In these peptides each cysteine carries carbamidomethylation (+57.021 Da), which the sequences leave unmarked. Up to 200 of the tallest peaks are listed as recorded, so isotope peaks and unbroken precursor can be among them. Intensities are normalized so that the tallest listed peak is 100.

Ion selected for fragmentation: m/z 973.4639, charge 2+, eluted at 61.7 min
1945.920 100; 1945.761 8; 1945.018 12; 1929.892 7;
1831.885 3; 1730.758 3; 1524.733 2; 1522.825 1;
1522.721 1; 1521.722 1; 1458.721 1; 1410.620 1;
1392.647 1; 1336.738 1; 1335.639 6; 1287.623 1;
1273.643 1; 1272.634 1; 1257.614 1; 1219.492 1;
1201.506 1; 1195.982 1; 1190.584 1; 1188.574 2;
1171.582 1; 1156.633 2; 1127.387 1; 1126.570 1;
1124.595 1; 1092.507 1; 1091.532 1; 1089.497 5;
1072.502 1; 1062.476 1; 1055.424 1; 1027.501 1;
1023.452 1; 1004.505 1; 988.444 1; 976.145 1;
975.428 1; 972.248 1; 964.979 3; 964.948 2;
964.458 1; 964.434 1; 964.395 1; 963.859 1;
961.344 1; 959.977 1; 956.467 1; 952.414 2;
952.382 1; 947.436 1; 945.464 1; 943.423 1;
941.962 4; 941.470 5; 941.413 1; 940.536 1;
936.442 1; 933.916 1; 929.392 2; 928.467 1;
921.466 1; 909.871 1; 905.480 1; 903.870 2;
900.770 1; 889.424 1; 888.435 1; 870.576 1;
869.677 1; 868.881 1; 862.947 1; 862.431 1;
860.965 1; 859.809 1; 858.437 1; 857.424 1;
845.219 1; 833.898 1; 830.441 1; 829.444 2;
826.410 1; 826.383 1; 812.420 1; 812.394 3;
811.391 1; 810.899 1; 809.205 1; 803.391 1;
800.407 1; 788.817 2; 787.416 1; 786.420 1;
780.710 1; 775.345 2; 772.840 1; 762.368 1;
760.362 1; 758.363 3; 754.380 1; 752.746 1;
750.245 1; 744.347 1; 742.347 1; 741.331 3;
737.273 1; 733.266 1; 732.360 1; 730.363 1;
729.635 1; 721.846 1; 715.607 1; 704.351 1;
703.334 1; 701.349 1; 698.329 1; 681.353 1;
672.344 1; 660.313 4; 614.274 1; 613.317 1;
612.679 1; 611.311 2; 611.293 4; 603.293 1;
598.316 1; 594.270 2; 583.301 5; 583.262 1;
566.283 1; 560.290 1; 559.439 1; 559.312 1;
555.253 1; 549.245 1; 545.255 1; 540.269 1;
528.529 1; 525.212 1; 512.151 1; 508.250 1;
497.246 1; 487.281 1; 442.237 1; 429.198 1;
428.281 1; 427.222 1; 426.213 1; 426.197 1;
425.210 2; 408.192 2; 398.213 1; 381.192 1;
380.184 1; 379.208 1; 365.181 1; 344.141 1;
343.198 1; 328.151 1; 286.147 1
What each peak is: 365.181 = y3, 408.192 = b5-NH3, 425.210 = b5, 545.255 = y10++, 583.301 = a6, 594.270 = b6-NH3, 603.293 = y5, 611.293 = b6, 660.313 = y6, 741.331 = b7-NH3, 758.363 = b7, 775.345 = y7, 810.899 = y14++, 857.424 = b8, 888.435 = y8, 936.442 = y17-NH3++, 941.470 = prec-CH4SO++, 964.458 = prec-H2O++, 964.948 = prec-NH3++, 1089.497 = y10, 1171.582 = b11, 1188.574 = y11, 1335.639 = y12, 1521.722 = y13, 1522.721 = y13 M+1, 1831.885 = y16, 1945.920 = prec
Leading candidate: GGPNVWFVSNIDGTHM[+15.9949]AK (confidence 99%)
Elemental formula: C86H128N24O26S; Monoisotopic mass: 1944.9152 Da; Bond coverage: 11 of 17; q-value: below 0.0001; Measured neutral mass: 1944.913 Da; Order taken from the database: P3-N4, S9-N10, T14-H15, M16-K18

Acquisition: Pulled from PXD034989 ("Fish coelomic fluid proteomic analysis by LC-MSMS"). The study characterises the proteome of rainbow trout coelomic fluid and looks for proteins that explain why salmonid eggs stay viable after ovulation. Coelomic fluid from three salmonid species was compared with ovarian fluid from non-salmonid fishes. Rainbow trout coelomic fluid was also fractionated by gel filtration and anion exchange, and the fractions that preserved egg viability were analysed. Digestion enzyme: trypsin. The mass spectrometer was timsTOF Pro.